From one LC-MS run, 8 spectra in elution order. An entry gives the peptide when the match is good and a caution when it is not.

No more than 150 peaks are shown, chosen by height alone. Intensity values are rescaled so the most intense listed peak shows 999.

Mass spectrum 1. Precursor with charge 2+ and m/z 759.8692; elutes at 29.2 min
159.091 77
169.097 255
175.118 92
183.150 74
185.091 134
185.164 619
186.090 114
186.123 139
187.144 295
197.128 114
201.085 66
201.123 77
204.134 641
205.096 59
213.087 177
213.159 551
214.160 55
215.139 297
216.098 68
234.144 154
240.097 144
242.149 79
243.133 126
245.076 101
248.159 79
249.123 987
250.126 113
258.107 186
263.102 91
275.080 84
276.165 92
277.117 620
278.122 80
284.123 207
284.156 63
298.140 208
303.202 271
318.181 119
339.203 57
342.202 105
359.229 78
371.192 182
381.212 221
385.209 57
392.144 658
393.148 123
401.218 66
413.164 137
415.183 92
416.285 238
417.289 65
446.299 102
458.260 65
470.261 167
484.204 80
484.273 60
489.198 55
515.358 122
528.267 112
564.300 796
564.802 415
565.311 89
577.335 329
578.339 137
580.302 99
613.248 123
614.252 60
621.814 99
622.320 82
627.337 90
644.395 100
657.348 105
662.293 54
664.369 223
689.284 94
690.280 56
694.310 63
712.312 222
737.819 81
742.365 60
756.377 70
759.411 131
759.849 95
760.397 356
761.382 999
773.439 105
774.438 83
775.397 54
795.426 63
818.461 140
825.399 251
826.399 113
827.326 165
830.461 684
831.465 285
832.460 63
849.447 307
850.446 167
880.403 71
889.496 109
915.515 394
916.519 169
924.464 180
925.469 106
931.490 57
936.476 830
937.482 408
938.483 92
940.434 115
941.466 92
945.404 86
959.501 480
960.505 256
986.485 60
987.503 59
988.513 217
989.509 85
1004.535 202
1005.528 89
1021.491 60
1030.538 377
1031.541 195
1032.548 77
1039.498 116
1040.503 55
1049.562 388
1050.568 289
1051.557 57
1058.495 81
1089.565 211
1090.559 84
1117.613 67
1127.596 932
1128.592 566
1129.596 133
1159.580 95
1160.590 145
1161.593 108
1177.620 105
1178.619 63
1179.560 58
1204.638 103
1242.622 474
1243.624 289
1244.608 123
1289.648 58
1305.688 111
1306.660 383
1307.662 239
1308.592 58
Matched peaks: -
Hits: not identified

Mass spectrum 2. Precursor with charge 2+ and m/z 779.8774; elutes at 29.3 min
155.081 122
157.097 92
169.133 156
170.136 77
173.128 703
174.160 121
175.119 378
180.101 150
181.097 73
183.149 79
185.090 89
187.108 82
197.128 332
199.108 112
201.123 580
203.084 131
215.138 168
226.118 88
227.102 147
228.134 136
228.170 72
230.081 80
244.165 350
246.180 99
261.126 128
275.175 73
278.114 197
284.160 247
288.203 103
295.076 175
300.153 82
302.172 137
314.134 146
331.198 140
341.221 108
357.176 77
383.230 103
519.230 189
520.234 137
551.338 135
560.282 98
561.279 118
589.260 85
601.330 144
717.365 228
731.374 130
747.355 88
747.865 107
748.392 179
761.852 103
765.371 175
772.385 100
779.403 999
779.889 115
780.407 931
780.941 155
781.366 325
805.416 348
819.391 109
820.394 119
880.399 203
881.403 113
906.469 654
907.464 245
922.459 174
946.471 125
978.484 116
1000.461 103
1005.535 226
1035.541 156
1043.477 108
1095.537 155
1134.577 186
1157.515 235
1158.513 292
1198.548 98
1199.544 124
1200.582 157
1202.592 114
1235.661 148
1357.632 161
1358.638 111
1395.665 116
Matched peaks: 173.128 -> a2; 201.123 -> b2; 228.170 -> y2-H2O; 246.180 -> y2; 284.160 -> b3-H2O; 302.172 -> b3; 383.230 -> b4-H2O; 561.279 -> y5; 747.355 -> y7-H2O; 765.371 -> y7; 880.399 -> y8; 881.403 -> y8 M+1; 1043.477 -> y9; 1157.515 -> y10; 1158.513 -> y10 M+1; 1357.632 -> y12; 1358.638 -> y12 M+1
Hits:
1. TVTVNYDGFAEDVK at M+1, high
Modifications: none | Elemental formula: C69H104N16O25 | Monoisotopic mass: 1556.7359 Da | Intensity explained: 23%

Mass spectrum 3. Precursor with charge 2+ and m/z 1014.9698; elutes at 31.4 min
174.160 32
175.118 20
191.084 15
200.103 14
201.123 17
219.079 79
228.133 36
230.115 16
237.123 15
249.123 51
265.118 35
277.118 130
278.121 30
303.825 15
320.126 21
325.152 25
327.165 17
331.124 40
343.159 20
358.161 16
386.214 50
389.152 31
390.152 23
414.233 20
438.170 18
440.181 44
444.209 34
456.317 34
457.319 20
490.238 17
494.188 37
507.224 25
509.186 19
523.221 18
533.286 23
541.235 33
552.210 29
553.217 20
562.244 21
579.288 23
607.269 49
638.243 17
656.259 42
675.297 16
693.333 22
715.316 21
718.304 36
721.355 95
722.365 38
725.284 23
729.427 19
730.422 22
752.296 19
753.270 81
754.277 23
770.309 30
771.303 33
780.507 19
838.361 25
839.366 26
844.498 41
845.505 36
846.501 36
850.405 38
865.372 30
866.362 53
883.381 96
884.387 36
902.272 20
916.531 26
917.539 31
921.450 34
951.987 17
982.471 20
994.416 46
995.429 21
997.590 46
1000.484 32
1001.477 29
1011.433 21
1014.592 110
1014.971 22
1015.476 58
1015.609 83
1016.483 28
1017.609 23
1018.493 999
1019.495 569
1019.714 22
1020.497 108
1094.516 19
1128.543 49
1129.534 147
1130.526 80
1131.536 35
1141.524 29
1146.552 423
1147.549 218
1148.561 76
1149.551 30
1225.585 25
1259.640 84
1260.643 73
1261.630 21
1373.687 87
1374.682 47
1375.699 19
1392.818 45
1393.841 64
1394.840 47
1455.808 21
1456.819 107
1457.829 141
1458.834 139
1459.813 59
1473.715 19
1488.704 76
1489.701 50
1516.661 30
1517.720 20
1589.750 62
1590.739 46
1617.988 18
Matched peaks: -
Hits: not identified

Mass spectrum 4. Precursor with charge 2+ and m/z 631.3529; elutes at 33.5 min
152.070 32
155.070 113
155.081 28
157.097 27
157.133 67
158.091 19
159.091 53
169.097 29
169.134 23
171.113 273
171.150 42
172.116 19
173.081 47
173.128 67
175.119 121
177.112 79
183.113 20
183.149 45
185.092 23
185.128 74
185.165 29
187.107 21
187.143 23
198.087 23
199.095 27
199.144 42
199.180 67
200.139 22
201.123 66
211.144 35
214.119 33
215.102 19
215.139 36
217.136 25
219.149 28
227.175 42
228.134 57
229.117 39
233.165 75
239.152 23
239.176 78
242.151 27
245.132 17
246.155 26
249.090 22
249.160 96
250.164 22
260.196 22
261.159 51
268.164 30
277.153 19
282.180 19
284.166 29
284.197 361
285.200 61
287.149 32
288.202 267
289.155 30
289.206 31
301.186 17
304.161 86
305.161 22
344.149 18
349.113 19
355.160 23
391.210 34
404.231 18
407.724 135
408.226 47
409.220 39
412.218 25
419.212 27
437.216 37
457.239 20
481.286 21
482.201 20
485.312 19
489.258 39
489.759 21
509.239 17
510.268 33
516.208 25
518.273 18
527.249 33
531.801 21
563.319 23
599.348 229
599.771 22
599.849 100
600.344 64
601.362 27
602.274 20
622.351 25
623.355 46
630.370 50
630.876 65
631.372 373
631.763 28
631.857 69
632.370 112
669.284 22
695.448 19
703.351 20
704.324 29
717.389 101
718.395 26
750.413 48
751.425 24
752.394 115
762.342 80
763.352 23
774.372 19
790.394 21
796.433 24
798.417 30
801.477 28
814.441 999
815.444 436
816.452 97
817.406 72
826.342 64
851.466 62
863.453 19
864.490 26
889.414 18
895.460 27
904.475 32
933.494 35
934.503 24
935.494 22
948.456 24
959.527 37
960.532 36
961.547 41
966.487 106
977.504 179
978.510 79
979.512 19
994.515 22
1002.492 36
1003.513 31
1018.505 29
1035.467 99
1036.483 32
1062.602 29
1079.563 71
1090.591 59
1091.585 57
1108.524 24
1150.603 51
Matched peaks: 158.091 -> y1-NH3; 171.113 -> b2; 172.116 -> b2 M+1; 175.119 -> y1; 284.197 -> b3; 285.200 -> b3 M+1; 288.202 -> y2; 289.206 -> y2 M+1; 407.724 -> y7++; 408.226 -> y7++ M+1; 412.218 -> int PSIN; 489.258 -> y8++; 489.759 -> y8++ M+1; 527.249 -> int PSIND; 717.389 -> y6; 718.395 -> y6 M+1; 796.433 -> y7-H2O; 814.441 -> y7; 815.444 -> y7 M+1; 816.452 -> y7 M+2; 977.504 -> y8; 978.510 -> y8 M+1; 979.512 -> y8 M+2; 1090.591 -> y9; 1091.585 -> y9 M+1
Hits:
1. GILYPSINDIR at M+1, high
Modifications: none | Elemental formula: C57H93N15O17 | Monoisotopic mass: 1259.6874 Da | Intensity explained: 40%

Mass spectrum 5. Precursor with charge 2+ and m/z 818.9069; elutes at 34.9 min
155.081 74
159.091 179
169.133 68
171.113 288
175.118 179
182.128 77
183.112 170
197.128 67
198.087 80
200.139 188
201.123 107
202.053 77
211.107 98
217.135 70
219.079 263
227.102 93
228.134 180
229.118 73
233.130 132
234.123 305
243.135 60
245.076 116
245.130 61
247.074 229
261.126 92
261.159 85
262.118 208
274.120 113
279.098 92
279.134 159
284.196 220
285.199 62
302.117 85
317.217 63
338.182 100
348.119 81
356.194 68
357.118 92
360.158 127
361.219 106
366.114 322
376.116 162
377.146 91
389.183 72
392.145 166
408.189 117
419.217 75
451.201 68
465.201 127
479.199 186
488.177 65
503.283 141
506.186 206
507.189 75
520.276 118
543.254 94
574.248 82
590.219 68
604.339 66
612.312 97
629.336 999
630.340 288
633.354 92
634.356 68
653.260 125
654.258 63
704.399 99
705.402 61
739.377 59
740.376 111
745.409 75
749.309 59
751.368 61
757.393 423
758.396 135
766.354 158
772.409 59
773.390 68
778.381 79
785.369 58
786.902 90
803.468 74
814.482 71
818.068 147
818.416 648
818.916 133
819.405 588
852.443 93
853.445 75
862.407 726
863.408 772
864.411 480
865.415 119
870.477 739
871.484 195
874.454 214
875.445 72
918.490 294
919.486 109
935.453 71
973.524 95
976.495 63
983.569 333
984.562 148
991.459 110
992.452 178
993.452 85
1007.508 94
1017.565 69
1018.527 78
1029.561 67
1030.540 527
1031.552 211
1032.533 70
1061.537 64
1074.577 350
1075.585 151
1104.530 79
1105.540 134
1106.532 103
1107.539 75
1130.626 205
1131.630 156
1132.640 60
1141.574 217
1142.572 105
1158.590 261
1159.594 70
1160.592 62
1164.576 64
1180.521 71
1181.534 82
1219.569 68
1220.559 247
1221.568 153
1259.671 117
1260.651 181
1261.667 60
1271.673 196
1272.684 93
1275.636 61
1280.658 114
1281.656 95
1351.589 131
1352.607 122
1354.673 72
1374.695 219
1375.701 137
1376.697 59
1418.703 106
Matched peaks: 175.118 -> y1; 234.123 -> a2; 262.118 -> b2; 377.146 -> b3; 392.145 -> int FDE; 488.177 -> b4-H2O; 503.283 -> int EFIL; 506.186 -> b4; 507.189 -> b4 M+1; 612.312 -> y5-NH3; 629.336 -> y5; 630.340 -> y5 M+1; 653.260 -> b5; 654.258 -> b5 M+1; 739.377 -> y6-H2O; 740.376 -> y6-NH3; 749.309 -> b6-NH3; 757.393 -> y6; 758.396 -> y6 M+1; 862.407 -> b7-NH3; 863.408 -> b7-NH3 M+1; 864.411 -> b7-NH3 M+2; 865.415 -> b7-NH3 M+3; 870.477 -> y7; 871.484 -> y7 M+1; 983.569 -> y8; 1104.530 -> b9; 1105.540 -> b9 M+1; 1130.626 -> y9; 1131.630 -> y9 M+1; 1132.640 -> y9 M+2; 1259.671 -> y10; 1374.695 -> y11; 1375.701 -> y11 M+1; 1376.697 -> y11 M+2
Hits:
1. NFDEFILQPQTQR at M+1, fairly high
Modifications: none | Elemental formula: C73H110N20O23 | Monoisotopic mass: 1634.8053 Da | Intensity explained: 36%

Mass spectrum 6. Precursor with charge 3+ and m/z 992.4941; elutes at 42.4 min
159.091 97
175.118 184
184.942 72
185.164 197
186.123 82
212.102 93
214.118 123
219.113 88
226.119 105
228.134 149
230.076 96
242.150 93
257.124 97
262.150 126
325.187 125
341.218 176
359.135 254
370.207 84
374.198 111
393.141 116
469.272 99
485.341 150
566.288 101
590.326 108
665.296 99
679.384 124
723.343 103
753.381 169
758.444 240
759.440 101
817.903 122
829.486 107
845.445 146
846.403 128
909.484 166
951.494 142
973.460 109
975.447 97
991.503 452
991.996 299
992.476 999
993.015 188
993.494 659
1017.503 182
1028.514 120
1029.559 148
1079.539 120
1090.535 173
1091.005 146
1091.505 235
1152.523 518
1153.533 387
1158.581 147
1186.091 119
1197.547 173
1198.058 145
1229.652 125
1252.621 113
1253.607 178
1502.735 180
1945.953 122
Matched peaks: 185.164 -> a2; 341.218 -> b3; 370.207 -> int LQQ; 469.272 -> b4; 485.341 -> y4; 679.384 -> b6-NH3; 845.445 -> y7; 1029.559 -> b9; 1091.005 -> y20++; 1091.505 -> y20++ M+1; 1197.547 -> y22++; 1198.058 -> y22++ M+1; 1229.652 -> y11; 1502.735 -> y14
Hits:
1. VLQQLNVFSN[Deamidated]DDVDSAAEALNDMPIKK, low
2. VLQQLN[Deamidated]VFSNDDVDSAAEALNDMPIKK, very low

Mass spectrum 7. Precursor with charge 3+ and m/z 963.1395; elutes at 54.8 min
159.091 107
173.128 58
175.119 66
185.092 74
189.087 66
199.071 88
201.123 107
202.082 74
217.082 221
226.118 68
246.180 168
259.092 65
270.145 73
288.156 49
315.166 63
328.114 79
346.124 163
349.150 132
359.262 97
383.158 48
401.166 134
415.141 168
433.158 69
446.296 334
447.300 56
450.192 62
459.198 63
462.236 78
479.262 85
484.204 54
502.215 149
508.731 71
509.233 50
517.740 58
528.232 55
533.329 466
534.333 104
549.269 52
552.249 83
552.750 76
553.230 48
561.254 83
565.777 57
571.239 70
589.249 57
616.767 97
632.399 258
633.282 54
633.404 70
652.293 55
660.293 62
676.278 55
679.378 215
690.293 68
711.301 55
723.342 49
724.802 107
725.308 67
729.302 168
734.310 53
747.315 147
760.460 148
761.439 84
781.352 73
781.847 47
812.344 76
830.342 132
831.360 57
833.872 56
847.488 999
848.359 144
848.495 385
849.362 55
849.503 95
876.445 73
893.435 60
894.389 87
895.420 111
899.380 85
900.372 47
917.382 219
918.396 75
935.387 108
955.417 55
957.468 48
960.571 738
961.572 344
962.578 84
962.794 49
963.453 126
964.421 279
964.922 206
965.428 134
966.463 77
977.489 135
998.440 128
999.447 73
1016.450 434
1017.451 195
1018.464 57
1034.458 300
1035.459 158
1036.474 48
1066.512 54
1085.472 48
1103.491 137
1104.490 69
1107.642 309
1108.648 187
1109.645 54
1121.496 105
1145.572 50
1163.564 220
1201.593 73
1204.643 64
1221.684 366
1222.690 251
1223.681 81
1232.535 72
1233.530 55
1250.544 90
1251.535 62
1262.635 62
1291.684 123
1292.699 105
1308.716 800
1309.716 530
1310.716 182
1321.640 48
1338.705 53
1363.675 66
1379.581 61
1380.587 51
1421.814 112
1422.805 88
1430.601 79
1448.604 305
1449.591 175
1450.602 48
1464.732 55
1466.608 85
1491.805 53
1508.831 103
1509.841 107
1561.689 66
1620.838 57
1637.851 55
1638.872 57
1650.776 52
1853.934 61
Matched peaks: 173.128 -> int SI-CO; 185.092 -> b2; 189.087 -> int TS; 199.071 -> int SE-H2O; 201.123 -> int SI; 202.082 -> int SN; 217.082 -> int SE; 246.180 -> y2; 259.092 -> int EE; 270.145 -> int TSV-H2O; 288.156 -> int TSV; 315.166 -> int ISN; 328.114 -> int SEE-H2O; 346.124 -> int SEE; 349.150 -> int SNF; 359.262 -> y3; 383.158 -> b4-H2O; 401.166 -> b4; 433.158 -> int SEES; 446.296 -> y4; 447.300 -> y4 M+1; 462.236 -> int ISNF; 484.204 -> b5-H2O; 502.215 -> b5; 533.329 -> y5; 534.333 -> y5 M+1; 561.254 -> a6; 571.239 -> b6-H2O; 589.249 -> b6; 632.399 -> y6; 633.404 -> y6 M+1; 676.278 -> b7; 729.302 -> b8-H2O; 747.315 -> b8; 760.460 -> y7; 830.342 -> b9-H2O; 847.488 -> y8; 848.359 -> b9; 848.495 -> y8 M+1; 849.362 -> b9 M+1; 849.503 -> y8 M+2; 917.382 -> b10-H2O; 935.387 -> b10; 957.468 -> prec-NH3+++; 960.571 -> y9; 961.572 -> y9 M+1; 962.578 -> y9 M+2; 1016.450 -> b11-H2O; 1017.451 -> b11-H2O M+1; 1034.458 -> b11; 1035.459 -> b11 M+1; 1103.491 -> b12-H2O; 1104.490 -> b12-H2O M+1; 1107.642 -> y10; 1108.648 -> y10 M+1; 1109.645 -> y10 M+2; 1121.496 -> b12; 1204.643 -> y11-NH3; 1221.684 -> y11; 1222.690 -> y11 M+1; 1232.535 -> b13-H2O; 1233.530 -> b13-H2O M+1; 1250.544 -> b13; 1291.684 -> y12-NH3; 1308.716 -> y12; 1309.716 -> y12 M+1; 1310.716 -> y12 M+2; 1379.581 -> b14; 1380.587 -> b14 M+1; 1421.814 -> y13; 1422.805 -> y13 M+1; 1448.604 -> b15-H2O; 1466.608 -> b15; 1491.805 -> y14-NH3; 1508.831 -> y14; 1509.841 -> y14 M+1; 1561.689 -> b16-H2O; 1620.838 -> y15-NH3; 1637.851 -> y15; 1853.934 -> y17
Hits:
1. SPSETSSATSVSEESISNFISQVSSLVK, medium
2. PSSETSSATSVSEESISNFISQVSSLVK, very low
These differ by one swap of neighbours.

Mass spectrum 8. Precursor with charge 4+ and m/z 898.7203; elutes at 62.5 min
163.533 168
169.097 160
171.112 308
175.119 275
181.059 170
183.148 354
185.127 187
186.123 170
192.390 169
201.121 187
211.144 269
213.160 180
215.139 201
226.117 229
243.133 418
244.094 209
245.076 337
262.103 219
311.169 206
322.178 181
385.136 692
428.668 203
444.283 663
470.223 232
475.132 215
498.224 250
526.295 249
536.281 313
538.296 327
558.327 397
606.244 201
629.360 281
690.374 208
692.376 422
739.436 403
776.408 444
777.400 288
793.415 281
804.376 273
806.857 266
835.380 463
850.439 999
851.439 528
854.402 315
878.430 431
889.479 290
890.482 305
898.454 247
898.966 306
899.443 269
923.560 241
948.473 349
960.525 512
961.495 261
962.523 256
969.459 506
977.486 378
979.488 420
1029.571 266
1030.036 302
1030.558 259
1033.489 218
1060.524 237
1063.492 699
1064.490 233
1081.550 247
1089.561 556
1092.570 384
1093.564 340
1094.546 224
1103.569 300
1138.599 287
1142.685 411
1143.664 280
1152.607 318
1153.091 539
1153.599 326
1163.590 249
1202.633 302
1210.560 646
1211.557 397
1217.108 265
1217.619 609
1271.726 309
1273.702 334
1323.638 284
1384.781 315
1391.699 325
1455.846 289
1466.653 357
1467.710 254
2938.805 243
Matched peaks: 215.139 -> a2; 243.133 -> b2; 385.136 -> int PGDD; 444.283 -> y4; 498.224 -> int PGDDI; 536.281 -> y10-H2O++; 558.327 -> y5; 629.360 -> y6; 776.408 -> y7; 804.376 -> b7-H2O; 889.479 -> y8; 890.482 -> y8 M+1; 960.525 -> y9; 969.459 -> b8; 1089.561 -> y10; 1202.633 -> y11; 1273.702 -> y12; 1466.653 -> b13
Hits:
1. ELLSSYEFPGDDIPIISGSALLALEALM[Oxidation]ANPSIK at M+1, fairly high
Modifications: oxidation on M28 | Elemental formula: C162H260N36O53S | Monoisotopic mass: 3589.8477 Da | Intensity explained: 24%

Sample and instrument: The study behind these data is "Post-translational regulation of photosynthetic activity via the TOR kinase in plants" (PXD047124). The biological source of the sample is Nicotiana benthamiana. Agroinfiltrated leaves; biotin-labelled proteins enriched on streptavidin beads, or GFP-fusions immunoprecipitated with anti-GFP nanobody beads; on-bead or S-trap trypsin digestion; C18 nanoLC, Q Exactive Plus positive mode, top-10 DDA. Conditions of this sample: material: leaf; treatment: biotin labelling; time: 2 h; extract: streptavidin enrichment of biotinylated proteins. Proteins were subjected to digestion with trypsin. Method used for fragmentation: HCD.